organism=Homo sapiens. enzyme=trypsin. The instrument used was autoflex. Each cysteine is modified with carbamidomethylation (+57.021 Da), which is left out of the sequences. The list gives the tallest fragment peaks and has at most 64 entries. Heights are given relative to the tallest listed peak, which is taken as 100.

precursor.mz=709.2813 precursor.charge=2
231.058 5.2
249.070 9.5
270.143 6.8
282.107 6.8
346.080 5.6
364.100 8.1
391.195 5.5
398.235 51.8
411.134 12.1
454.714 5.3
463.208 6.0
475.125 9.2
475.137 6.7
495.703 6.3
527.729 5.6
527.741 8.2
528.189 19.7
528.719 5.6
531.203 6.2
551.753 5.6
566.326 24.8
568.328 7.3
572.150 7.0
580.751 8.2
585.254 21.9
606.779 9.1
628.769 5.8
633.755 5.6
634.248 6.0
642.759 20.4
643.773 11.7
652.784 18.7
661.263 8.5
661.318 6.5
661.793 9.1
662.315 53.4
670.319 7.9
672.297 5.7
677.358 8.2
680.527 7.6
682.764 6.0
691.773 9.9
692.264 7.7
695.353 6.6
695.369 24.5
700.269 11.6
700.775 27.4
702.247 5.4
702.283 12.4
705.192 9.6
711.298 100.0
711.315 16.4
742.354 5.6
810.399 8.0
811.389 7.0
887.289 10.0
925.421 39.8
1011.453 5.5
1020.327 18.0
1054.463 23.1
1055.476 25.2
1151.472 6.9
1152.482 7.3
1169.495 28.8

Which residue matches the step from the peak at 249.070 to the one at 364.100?
Observed difference: 115.030. Matching residue: aspartate (D). Residue mass: 115.027.

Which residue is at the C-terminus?
The residue is aspartate (D).

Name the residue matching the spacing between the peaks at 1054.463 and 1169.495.
The spacing of 115.032 matches aspartate (D), whose residue mass is 115.027.

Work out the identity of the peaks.
ion	m/z
y2	249.070
y3	364.100
y9	1020.327
b4	398.235
b6	566.326
b7	695.369
b8	810.399
b9	925.421
b9++	463.208
b10	1054.463
b10++	527.741
b11	1169.495
b11++	585.254
b12++	642.759
y2-H2O	231.058
y4-H2O	475.125
y6-H2O	705.192
b7-H2O	677.358
b11-H2O	1151.472
b11-NH3	1152.482
b12-H2O++	633.755
b12-NH3++	634.248
parent-H2O++	700.269
parent-NH3++	700.775
internal PAT	270.143
internal PAEDD	528.189

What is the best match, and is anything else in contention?
KPATPAEDDEDDD
Confidence: secure